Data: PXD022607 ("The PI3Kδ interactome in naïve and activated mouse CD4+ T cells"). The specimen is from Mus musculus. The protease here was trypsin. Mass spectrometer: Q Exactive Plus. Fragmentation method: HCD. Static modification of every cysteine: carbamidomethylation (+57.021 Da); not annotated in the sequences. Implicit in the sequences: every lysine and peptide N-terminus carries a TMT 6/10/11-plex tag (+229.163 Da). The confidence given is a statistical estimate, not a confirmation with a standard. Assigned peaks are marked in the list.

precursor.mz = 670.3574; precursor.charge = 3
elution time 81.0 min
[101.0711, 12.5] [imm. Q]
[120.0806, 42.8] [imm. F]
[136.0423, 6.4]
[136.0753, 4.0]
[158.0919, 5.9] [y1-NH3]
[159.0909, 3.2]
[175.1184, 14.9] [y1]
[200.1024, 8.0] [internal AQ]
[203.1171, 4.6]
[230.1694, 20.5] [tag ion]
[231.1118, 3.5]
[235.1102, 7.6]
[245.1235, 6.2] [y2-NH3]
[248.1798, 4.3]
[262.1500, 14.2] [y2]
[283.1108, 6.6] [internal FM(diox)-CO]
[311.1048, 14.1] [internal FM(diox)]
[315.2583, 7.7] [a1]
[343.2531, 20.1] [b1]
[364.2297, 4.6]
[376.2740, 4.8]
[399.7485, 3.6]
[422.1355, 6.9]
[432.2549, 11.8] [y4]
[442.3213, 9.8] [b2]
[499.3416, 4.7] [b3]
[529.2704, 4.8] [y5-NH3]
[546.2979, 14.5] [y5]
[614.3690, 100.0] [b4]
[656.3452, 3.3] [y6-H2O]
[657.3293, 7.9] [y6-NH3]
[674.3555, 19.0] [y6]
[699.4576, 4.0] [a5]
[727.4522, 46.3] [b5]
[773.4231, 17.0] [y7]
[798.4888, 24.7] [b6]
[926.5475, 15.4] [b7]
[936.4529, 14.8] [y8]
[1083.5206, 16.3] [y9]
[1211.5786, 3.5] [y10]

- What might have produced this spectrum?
  IVGDLAQFM(diox)VQNGLSR (90%)

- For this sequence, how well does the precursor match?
  The theoretical m/z is 670.3611, which gives an error of -5.5 ppm.